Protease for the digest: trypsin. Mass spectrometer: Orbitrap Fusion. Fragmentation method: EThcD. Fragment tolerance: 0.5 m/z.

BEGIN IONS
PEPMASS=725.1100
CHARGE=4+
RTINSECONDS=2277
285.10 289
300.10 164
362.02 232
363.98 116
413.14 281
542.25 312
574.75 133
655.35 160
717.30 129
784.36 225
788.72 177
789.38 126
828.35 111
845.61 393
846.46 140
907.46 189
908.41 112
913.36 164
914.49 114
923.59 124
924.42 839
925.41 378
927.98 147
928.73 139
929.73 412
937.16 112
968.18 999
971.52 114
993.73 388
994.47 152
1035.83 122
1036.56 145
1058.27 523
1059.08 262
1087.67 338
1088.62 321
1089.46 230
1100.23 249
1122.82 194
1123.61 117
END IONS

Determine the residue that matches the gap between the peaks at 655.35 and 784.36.
A residue mass of 129.04, that of glutamate (E), matches the observed gap of 129.01.

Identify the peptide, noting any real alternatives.
1. [Gln->pyro-Glu]-QRQELEEQAHQAQLDHEQQITQVK, 0.99

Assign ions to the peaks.
285.10 [c2], 413.14 [c3], 542.25 [c4], 655.35 [c5], 784.36 [c6], 828.35 [z7], 845.61 [c14++], 913.36 [c7], 924.42 [z23+++], 929.73 [y23+++ or z16++], 971.52 [c16++], 993.73 [z17++], 1058.27 [z18++], 1100.23 [c18++], 1122.82 [z19++]

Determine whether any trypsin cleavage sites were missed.
1, namely after R2.

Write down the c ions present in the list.
c2, c3, c4, c5, c6, c7, c14, c16 and c18.